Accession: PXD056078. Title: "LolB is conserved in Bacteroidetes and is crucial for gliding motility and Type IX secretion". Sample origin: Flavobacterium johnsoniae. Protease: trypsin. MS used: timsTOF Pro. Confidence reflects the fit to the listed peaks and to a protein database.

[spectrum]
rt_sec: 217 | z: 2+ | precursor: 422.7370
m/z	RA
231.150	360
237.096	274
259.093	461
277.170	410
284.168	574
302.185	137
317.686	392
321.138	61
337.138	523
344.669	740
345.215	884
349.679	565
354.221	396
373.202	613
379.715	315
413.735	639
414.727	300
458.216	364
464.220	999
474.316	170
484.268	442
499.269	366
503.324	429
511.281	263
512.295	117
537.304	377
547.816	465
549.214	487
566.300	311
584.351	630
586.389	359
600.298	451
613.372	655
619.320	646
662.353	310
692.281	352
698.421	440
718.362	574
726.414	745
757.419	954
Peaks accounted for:
345.215 → y3
586.389 → y5
259.093 → b2
698.421 → y6-NH3
413.735 → parent-H2O^2
Best match: EEIKPTK
ID confidence: toss-up, 55%
Not ruled out: nothing close